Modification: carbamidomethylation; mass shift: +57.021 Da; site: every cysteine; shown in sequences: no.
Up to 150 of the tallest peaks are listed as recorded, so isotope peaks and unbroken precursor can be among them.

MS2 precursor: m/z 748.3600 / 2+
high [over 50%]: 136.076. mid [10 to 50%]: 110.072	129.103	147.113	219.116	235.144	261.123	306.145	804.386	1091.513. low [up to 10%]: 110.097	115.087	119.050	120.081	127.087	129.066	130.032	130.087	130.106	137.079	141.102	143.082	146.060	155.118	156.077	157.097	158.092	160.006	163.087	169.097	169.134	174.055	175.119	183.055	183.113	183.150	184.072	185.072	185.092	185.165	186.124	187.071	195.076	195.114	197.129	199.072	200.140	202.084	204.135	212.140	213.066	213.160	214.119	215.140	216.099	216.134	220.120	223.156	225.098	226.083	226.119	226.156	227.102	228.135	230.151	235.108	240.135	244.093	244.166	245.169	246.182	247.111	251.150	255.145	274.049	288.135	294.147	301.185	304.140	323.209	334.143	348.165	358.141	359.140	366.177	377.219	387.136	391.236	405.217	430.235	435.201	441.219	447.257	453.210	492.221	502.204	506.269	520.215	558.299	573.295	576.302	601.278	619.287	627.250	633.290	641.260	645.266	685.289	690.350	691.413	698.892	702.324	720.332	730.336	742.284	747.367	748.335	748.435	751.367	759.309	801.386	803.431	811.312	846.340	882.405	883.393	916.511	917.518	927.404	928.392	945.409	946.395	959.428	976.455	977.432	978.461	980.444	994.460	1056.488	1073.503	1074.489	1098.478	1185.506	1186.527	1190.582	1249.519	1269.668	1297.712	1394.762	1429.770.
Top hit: AAYVPW(+3.99)GGNENSVK
Conf.: 0.90
Chemical formula: C66H98N18O22 | Monoisotopic mass: 1494.7103 Da | Explained intensity: 50% | Bond coverage: 10 of 13 | Protein: Leukocyte receptor cluster member 8 homolog (LOC118269540, A0A2H1W923) | Protein's organism: Spodoptera frugiperda | Order not fixed by the main ion series: N11-S12
Annotation:
- y1+, 147.113
- y2+, 246.182
- y4+, 447.257
- y5+, 576.302
- y6+, 690.350
- y8+, 804.386
- y9+, 994.460
- y10+, 1091.513
- y11+, 1190.582
- b2+, 143.082
- b3+, 306.145
- b4+, 405.217
- y1-H2O+, 129.103
- y1-NH3+, 130.087
- y4-NH3+, 430.235
- y7-NH3+, 730.336
- y9-H2O+, 976.455
- y9-NH3+, 977.432
- y10-H2O+, 1073.503
- y10-NH3+, 1074.489
- b3-H2O+, 288.135
- a2+, 115.087
- a4+, 377.219
- internal-VP-CO, 169.134
- internal-NS-H2O, 184.072
- internal-VP, 197.129
- internal-NS, 202.084
- internal-NE-CO, 216.099
- internal-NE-H2O, 226.083
- internal-AY, 235.108
- internal-NE, 244.093
- internal-PW(+3.99)GGNE, 645.266
- imm(Y), 136.076
- y1-H2O+ 13C, 130.106
- imm(Y) 13C, 137.079

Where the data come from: Organisms in this study: Spodoptera frugiperda and Trichoplusia ni. Experimental condition: strain: Sf21; material: cells; extract: tryptic peptides, high pH reversed-phase prefractionated; method: MaxQuant Andromeda peak list, HCD FTMS. The enzyme used for digestion was trypsin. Peaks come from MaxQuant's processed lists, in which most multiply charged fragments are given as 1+.